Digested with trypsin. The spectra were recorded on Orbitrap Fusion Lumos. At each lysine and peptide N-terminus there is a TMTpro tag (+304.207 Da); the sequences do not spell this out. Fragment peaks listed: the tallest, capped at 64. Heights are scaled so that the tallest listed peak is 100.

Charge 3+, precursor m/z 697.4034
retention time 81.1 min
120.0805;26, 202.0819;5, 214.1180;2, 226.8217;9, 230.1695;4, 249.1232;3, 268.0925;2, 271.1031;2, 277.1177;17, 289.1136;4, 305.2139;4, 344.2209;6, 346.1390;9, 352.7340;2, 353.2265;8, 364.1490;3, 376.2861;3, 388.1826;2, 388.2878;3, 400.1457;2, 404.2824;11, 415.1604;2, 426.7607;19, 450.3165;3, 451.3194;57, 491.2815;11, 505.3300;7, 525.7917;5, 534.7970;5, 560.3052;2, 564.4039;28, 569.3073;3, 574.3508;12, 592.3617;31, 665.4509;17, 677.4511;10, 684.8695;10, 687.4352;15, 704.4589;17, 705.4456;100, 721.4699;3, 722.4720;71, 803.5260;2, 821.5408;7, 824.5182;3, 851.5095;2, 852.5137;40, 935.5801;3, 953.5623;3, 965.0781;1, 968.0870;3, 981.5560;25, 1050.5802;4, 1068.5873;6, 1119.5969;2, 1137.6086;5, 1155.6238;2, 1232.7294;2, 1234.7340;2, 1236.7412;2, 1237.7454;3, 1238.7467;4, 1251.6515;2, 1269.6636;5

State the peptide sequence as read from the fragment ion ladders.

Precursor neutral mass is 2089.188 Da (m/z 697.4034, charge state 3+).

y ions, from the C-terminus, starting at water plus a proton (19.018):
y1 451.3194: +432.3016 = K(+304.21)
y2 564.4039: +113.0845 = L/I
y3 665.4509: +101.0470 = T
y4 722.4720: +57.0211 = G
y5 821.5408: +99.0688 = V
y6 935.5801: +114.0393 = N
Last y -> MH+ (whole peptide): 1154.62 = unidentified residues

From the N-terminus, the b series, with one proton (1.007) as its origin:
b1 404.2824: +403.2751 = V with the terminal +304.21
b2 505.3300: +101.0476 = T
b3 592.3617: +87.0317 = S
b4 705.4456: +113.0839 = L/I
b5 852.5137: +147.0681 = F
b6 981.5560: +129.0423 = E
b7 1068.5873: +87.0313 = S
b8 1155.6238: +87.0365 = S
b9 1269.6636: +114.0398 = N

The peptide assignment is VTSIFESSNVGTLK, for which the calculated mass is 2089.192 Da. Telling L from I takes more than these masses.

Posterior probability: 99%
Assignments: 451.3194 -> y1, 564.4039 -> y2, 665.4509 -> y3, 722.4720 -> y4, 821.5408 -> y5, 935.5801 -> y6, 404.2824 -> b1, 505.3300 -> b2, 592.3617 -> b3, 705.4456 -> b4, 852.5137 -> b5, 981.5560 -> b6, 1068.5873 -> b7, 1155.6238 -> b8, 1269.6636 -> b9, 704.4589 -> y4-H2O, 352.7340 -> y4-H2O++, 353.2265 -> y4-NH3++, 803.5260 -> y5-H2O, 684.8695 -> y10-NH3++, 574.3508 -> b3-H2O, 687.4352 -> b4-H2O, 1050.5802 -> b7-H2O, 1137.6086 -> b8-H2O, 1251.6515 -> b9-H2O, 376.2861 -> a1, 677.4511 -> a4, 824.5182 -> a5, 953.5623 -> a6, 202.0819 -> internal SN, 214.1180 -> internal NV, 249.1232 -> internal FE-CO, 271.1031 -> internal SSN-H2O, 277.1177 -> internal FE, 289.1136 -> internal SSN, 346.1390 -> internal FES-H2O, 364.1490 -> internal FES, 388.1826 -> internal SSNV, 120.0805 -> immonium F, 305.2139 -> cleaved tag